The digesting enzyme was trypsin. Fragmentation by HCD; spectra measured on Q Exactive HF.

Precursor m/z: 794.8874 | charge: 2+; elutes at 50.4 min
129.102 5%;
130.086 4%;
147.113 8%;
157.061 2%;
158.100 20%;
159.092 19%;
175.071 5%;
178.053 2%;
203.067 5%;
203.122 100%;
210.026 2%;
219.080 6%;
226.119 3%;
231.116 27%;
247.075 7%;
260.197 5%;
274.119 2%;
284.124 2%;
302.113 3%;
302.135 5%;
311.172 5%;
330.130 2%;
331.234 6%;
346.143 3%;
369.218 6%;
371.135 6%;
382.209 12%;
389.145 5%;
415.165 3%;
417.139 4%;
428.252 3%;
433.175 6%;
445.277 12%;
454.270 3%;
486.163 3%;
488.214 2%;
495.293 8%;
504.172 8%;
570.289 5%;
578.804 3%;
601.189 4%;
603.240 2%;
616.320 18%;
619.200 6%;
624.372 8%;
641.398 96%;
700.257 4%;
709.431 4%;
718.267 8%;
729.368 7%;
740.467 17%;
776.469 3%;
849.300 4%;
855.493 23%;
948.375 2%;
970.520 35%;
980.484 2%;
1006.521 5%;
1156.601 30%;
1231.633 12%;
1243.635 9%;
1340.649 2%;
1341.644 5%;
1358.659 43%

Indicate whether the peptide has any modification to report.
Yes (deamidation on N3).

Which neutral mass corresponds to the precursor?
Neutral mass = 2 × (m/z − 1.00728) = 1587.760 Da.

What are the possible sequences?
MVN(+0.98)SWDDVPVNALK
Certainty: confident

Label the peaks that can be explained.
129.102: y1-H2O+, 130.086: y1-NH3+, 147.113: y1+, 159.092: immonium W, 175.071: N(+0.98)S-CO internal, 203.067: N(+0.98)S internal, 203.122: a2+, 231.116: b2+, 260.197: y2+, 274.119: SW internal, 284.124: VN(+0.98)S-H2O internal, 302.113: WD internal, 302.135: VN(+0.98)S internal, 311.172: PVN internal, 330.130: DDV internal, 331.234: y3+, 346.143: b3+, 371.135: N(+0.98)SW-H2O internal, 382.209: PVNA internal, 389.145: N(+0.98)SW internal, 415.165: b4-H2O+, 417.139: WDD internal, 428.252: y8++, 433.175: b4+, 445.277: y4+, 488.214: VN(+0.98)SW internal, 495.293: PVNAL internal, 504.172: N(+0.98)SWD internal, 570.289: y10-NH3++, 578.804: y10++, 624.372: y6-NH3+, 641.398: y6+, 729.368: y13++, 740.467: y7+, 855.493: y8+, 948.375: b8+, 970.520: y9+, 1156.601: y10+, 1243.635: y11+, 1340.649: y12-H2O+, 1341.644: y12-NH3+, 1358.659: y12+